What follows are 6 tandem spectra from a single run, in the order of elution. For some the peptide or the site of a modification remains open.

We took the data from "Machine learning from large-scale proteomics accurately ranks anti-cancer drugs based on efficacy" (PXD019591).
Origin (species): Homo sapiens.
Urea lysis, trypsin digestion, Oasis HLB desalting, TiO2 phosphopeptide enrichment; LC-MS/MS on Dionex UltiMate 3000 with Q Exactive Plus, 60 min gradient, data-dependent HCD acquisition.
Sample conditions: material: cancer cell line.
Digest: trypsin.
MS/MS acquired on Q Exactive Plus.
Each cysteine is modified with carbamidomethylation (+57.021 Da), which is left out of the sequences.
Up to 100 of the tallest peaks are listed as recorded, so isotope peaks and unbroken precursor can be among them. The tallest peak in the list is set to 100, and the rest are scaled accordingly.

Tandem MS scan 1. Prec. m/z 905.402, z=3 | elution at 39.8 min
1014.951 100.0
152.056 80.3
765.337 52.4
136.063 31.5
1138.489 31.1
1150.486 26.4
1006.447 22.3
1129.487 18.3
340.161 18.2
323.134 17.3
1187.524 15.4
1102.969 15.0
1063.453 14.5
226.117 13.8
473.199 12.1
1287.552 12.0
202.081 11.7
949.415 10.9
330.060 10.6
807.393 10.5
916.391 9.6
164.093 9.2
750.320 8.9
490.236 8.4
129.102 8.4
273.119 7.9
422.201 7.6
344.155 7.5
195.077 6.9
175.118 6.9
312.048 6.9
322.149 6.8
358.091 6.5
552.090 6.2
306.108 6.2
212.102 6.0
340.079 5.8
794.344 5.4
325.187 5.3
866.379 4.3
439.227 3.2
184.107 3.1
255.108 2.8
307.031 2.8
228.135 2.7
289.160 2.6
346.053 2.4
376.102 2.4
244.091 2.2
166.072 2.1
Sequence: NPQVASTWNEVNSHSNAQCVSN[Deamidated]NR
Conf.: speculative, 35%
Other candidates: NPQVASTWNEVNSHSNAQ[Deamidated]CVSNNR, speculative, 30%; NPQVASTWNEVNSHSNAQCVSNN[Deamidated]R, speculative, 15%
The fragments leave the site open.
Annotation, assuming the first: y1 175.118; a2 184.107; b2-NH3 195.077; b2 212.102; int SNA-H2O 255.108; int SNA 273.119; y2 289.160; b3-H2O 322.149; b3-NH3 323.134; int PQV 325.187; b3 340.161; b4-NH3 422.201; b4 439.227; y6 750.320; y14^2 794.344; y8 949.415; y9 1063.453; y19^2 1102.969; y20-H2O^2 1129.487; y20^2 1138.489; y10 1150.486; y11 1287.552

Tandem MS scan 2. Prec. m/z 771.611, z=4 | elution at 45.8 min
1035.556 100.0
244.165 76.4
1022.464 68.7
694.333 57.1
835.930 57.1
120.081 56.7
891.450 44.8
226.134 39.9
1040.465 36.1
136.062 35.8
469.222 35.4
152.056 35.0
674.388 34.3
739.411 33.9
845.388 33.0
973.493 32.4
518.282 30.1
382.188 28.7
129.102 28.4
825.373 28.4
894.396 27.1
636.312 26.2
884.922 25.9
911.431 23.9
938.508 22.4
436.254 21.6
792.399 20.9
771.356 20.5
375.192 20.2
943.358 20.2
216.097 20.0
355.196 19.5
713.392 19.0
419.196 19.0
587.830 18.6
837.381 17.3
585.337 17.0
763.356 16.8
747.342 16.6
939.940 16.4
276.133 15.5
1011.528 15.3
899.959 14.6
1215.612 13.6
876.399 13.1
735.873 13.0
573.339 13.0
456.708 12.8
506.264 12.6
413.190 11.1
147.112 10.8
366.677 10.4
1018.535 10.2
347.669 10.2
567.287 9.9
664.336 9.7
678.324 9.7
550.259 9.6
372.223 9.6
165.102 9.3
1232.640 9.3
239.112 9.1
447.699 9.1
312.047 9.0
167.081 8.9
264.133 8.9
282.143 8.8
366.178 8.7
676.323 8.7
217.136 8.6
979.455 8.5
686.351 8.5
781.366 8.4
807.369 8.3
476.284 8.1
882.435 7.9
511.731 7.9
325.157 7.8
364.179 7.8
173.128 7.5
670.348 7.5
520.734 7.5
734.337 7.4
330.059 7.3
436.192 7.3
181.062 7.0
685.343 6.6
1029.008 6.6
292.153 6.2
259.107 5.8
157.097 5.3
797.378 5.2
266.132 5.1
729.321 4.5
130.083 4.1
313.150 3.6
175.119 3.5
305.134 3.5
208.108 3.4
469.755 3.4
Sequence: MIHSPQMSQFQSLTHQS[Phospho]PPQQNVQPK
Conf.: firm, 99%
Modifications: phosphorylation on S17
Matched intensity: 53%
Bonds covered: 15 of 25
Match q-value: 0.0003
Order taken from the database: M1-H3, P5-Q6, F10-Q11, S12-T14, H15-S17, P19-Q20, N22-V23
Annotation: Imm-F 120.081; y1-H2O 129.102; y1 147.112; int SQ 216.097; a2 217.136; int TH 239.112; y2 244.165; int QF 276.133; int SPQ 313.150; b6^2 347.669; y3-NH3 355.196; b3-H2O 364.179; y3 372.223; b3 382.188; b7^2 413.190; b8-H2O^2 447.699; b8^2 456.708; b4 469.222; y8^2 469.755; b9-H2O^2 511.731; y9^2 518.282; b9^2 520.734; int PQQNV 567.287; y5 585.337; int PPQQNV 664.336; b6-H2O 676.323; b6 694.333; y6 713.392; y12^2 734.337; y13-H3PO4^2 735.873; a7 797.378; b7-H2O 807.369; b7 825.373; y15-H3PO4^2 835.930; y15-NH3^2 876.399; y15^2 884.922; b8-H2O 894.396; y16-H3PO4^2 899.959; y8 938.508; y16-H2O^2 939.940; y17-H3PO4^2 973.493; y9-NH3 1018.535; y9 1035.556; b9 1040.465; y11-H3PO4 1232.640

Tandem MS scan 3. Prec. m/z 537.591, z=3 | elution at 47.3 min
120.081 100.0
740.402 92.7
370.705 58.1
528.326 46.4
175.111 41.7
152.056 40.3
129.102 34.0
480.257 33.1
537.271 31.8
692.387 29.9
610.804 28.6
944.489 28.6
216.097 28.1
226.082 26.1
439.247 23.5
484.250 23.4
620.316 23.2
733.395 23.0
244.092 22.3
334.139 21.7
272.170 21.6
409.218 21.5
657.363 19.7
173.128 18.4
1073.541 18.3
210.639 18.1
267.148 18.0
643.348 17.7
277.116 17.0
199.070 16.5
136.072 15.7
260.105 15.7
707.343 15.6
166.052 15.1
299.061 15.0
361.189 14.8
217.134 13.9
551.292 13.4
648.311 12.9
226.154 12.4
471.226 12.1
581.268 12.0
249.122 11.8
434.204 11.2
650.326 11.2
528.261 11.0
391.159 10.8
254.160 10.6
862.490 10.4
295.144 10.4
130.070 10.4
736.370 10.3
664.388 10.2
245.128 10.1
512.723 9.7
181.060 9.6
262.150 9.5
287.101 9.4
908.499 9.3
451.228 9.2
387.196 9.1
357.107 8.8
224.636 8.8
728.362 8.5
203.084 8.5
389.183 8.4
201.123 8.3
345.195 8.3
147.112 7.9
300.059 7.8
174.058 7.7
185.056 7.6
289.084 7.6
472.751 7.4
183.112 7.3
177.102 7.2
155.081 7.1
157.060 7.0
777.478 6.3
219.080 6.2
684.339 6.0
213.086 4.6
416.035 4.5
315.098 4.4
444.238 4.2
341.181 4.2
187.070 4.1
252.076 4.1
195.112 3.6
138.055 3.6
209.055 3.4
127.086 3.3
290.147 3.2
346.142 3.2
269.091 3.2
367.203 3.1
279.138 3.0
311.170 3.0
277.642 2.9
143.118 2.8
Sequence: NEFFEGFPDKQPR
Conf.: firm, 99%
Modifications: none
Matched intensity: 37%
Bonds covered: 9 of 12
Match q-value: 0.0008
Order taken from the database: N1-E2, K10-Q11, P12-R13
Annotation: Imm-F 120.081; a2 216.097; b2-H2O 226.082; b2 244.092; y2-H2O 254.160; y2 272.170; int FEG 334.139; int PDK 341.181; y6^2 370.705; b3 391.159; y7^2 444.238; y8^2 472.751; y9-H2O^2 528.261; y4 528.326; y10^2 610.804; y5 643.348; y11^2 684.339; y6 740.402; y8 944.489; y9 1073.541

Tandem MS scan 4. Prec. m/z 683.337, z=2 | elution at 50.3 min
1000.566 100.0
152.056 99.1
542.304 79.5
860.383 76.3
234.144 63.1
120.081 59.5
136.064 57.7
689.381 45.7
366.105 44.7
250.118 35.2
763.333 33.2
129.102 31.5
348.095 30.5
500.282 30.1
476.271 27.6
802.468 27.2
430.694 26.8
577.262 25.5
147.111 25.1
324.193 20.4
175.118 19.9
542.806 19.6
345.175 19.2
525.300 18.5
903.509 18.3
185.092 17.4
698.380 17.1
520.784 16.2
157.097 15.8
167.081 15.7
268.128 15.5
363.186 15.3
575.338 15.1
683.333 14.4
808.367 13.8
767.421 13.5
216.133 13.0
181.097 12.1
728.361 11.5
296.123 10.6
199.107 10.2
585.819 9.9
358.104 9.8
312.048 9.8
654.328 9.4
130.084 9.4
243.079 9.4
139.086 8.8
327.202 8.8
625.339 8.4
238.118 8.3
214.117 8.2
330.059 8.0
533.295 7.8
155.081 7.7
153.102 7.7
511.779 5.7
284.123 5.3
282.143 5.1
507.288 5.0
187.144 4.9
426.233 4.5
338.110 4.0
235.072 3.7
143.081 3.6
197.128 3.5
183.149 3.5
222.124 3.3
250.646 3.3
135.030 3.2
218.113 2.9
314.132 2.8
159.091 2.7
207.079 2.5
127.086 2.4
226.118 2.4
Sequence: PST[Phospho]PTINVLESK
Conf.: firm, 98%
Modifications: phosphorylation on T3
Matched intensity: 50%
Bonds covered: 10 of 11
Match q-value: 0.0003
Order taken from the database: P1-S2
Annotation: y1-H2O 129.102; y1-NH3 130.084; y1 147.111; a2 157.097; b2-H2O 167.081; int PT-H2O 181.097; b2 185.092; int PT 199.107; int NV 214.117; y2-H2O 216.133; y2 234.144; b3-H3PO4 268.128; int INV 327.202; a3 338.110; y3-H2O 345.175; b3-H2O 348.095; y3 363.186; b3 366.105; int PTIN 426.233; y4 476.271; int PTINV 525.300; y10-H3PO4^2 542.304; y10-H3PO4^2 M+1 542.806; y5 575.338; y11-H3PO4^2 585.819; p^2 683.333; y6 689.381; y7 802.468; y8 903.509; y9 1000.566

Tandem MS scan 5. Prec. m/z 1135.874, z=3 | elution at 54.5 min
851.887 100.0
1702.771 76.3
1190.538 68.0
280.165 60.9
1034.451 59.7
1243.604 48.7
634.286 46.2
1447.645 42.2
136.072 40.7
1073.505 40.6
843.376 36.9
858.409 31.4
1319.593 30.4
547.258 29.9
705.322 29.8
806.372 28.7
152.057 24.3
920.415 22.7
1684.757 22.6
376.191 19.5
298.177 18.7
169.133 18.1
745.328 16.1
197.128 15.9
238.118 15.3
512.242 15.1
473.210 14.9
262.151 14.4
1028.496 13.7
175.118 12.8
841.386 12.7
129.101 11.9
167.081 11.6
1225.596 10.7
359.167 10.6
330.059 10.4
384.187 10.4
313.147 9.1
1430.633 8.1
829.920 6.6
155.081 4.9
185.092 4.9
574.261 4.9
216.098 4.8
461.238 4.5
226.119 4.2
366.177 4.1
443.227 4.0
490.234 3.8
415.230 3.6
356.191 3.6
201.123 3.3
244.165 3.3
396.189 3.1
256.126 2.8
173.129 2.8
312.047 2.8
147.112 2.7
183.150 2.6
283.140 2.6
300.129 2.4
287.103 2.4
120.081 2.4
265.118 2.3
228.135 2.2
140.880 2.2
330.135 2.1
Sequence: GIPGFGNTGNISGAPVTYPSAGAQ[Deamidated]GVNNTASGNNSR
Conf.: good, 90%
Modifications: deamidation on Q24
Matched intensity: 86%
Bonds covered: 16 of 35
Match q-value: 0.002
Order taken from the database: G1-I11, S12-A14, P15-Y18, P19-A21, G22-A23, G25-V26
Annotation: Imm-F 120.081; Imm-Y 136.072; int PG 155.081; int PS-H2O 167.081; int PV-CO 169.133; int IS-CO 173.129; y1 175.118; int PS 185.092; int PV 197.128; int IS 201.123; int NT 216.098; int GAP 226.119; int NI 228.135; int PSA-H2O 238.118; int PSA 256.126; y2 262.151; int TY 265.118; int PVT-H2O 280.165; int PVT 298.177; int SGAP 313.147; y3-NH3 359.167; y3 376.191; int PSAGA 384.187; int IPGF 415.230; int PVTY 461.238; y4-NH3 473.210; y4 490.234; y5 547.258; int PGFGNT 574.261; y6 634.286; y7 705.322; y8 806.372; y18-NH3^2 843.376; y18^2 851.887; y9 920.415; b11 1028.496; y10 1034.451; y22-NH3^2 1073.505; y12 1190.538; b14-H2O 1225.596; b14 1243.604; y13 1319.593; y15-NH3 1430.633; y15 1447.645; y18-H2O 1684.757; y18 1702.771

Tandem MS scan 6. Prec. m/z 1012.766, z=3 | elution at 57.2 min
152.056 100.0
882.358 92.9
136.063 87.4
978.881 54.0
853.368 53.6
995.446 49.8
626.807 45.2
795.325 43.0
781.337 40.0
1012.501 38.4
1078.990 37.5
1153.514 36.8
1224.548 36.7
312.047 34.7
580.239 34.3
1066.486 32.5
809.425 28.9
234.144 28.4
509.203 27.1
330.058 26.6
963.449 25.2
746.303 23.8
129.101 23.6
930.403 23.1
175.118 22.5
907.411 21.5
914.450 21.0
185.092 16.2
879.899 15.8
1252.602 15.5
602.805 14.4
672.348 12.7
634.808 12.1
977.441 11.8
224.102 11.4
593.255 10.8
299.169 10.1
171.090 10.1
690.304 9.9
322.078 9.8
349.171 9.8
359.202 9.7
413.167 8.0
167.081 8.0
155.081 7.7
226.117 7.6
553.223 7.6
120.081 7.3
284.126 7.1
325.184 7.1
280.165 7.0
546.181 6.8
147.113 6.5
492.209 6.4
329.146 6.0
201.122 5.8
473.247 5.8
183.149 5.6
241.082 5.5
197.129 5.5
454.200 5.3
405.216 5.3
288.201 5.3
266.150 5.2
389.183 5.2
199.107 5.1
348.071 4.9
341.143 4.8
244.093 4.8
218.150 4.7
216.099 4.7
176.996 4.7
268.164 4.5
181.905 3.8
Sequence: TSTYDNVPSLPGS[Phospho]PGEEASALSSQACDSK picked at isotope +1
Conf.: good, 95%
Modifications: phosphorylation on S13
Matched intensity: 43%
Bonds covered: 12 of 28
Order taken from the database: T1-V7, P8-E17, S23-Q24
Annotation: y1-H2O 129.101; y1 147.113; y2 234.144; int LPG 268.164; int PGE 284.126; int PGS[Phospho] 322.078; int DNV 329.146; y3 349.171; int PGEE 413.167; int YDNV 492.209; y4 509.203; y5 580.239; b7 781.337; y7 795.325; y17-H3PO4^2 853.368; y8 882.358; y19-H3PO4^2 930.403; y9-H2O 977.441; y9 995.446; y10 1066.486; y22-H3PO4^2 1078.990; y11 1153.514; y12 1224.548